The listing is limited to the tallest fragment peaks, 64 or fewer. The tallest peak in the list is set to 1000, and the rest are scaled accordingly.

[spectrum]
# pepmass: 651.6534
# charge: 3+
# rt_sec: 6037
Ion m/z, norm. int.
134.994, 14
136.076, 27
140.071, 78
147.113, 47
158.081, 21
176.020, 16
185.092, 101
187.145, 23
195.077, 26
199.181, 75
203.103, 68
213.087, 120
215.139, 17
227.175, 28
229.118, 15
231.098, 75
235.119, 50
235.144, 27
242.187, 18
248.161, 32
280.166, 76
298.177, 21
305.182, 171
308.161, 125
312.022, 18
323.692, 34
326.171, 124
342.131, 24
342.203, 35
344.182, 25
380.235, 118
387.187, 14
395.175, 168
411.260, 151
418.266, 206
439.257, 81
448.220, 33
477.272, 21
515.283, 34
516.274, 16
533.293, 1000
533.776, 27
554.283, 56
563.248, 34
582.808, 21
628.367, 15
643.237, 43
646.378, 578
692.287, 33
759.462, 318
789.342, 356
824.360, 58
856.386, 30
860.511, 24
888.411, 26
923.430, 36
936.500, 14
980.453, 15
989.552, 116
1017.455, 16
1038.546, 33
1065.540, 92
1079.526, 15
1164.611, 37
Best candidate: IKPHLMSQ[Deamidated]EVPEDWDK
Est. probability: 90%
Modified residues: deamidation on Q8
Formula: C87H133N21O28S
Calculated mass: 1951.9350 Da
Intensity explained: 17%
Backbone bonds with an ion: 8 of 15
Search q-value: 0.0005
From protein: Protein disulfide-isomerase (P4hb, P09103)
Position in protein: 353-368
Organism: Mus musculus
Measured neutral mass: 1951.938 Da
Peaks accounted for: 147.113 [y1 +K] | 448.220 [y3 +WD] | 563.248 [y4 +D] | 692.287 [y5 +E] | 789.342 [y6 +P] | 395.175 [y6^2+] | 888.411 [y7 +V] | 1017.455 [y8 +E] | 856.386 [y14^2+] | 242.187 [b2 +IK] | 936.500 [b8] | 1065.540 [b9 +E] | 1164.611 [b10 +V] | 582.808 [b10^2+]

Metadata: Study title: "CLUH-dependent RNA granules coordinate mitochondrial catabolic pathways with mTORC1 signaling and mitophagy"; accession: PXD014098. The sample derives from Mus musculus. Sample conditions: material: primary hepatocytes; genotype: liver-specific Cluh knockout. Peptides were produced with trypsin as the protease. Acquisition details: instrument Q Exactive, fragmentation HCD.